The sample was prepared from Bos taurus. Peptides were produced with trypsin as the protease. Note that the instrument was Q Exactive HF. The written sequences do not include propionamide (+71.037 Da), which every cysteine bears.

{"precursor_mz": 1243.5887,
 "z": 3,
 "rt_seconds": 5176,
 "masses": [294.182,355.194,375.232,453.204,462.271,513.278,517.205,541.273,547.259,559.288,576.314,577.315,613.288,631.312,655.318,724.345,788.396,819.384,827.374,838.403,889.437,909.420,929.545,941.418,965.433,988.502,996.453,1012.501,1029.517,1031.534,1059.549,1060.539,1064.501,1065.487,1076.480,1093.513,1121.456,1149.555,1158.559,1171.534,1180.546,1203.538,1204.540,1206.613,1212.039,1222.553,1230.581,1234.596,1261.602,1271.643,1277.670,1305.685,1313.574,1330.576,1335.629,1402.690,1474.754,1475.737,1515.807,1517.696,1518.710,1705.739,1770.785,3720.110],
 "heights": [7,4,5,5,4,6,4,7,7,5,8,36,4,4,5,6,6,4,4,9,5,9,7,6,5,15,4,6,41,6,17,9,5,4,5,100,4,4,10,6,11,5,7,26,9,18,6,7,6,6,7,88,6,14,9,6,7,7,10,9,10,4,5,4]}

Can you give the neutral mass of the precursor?
It is 3727.744 Da, since (m/z − 1.00728) × 3 gives that value.

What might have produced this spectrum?
KIGYNPDTVAFVPISGWNGDDM[Oxidation]LEPSANM[Oxidation]PWFK (confidence 0.99)

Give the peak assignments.
y2 at 294.182; int. PISG at 355.194; b4 at 462.271; int. PSANM[Oxidation] at 517.205; int. PISGW at 541.273; y9++ at 547.259; b5-NH3 at 559.288; b5 at 576.314; y4 at 577.315; int. PDTVAF at 631.312; int. PISGWN at 655.318; y5 at 724.345; b7 at 788.396; y6 at 838.403; b8 at 889.437; y7 at 909.420; b9 at 988.502; y8 at 996.453; y9-CH4SO at 1029.517; b10 at 1059.549; y9-NH3 at 1076.480; y9 at 1093.513; y10-CH4SO at 1158.559; y21-H2O++ at 1203.538; y10-H2O at 1204.540; b11 at 1206.613; y10 at 1222.553; y11-CH4SO at 1271.643; b12 at 1305.685; y11 at 1335.629; b14 at 1515.807; y15-CH4SO at 1705.739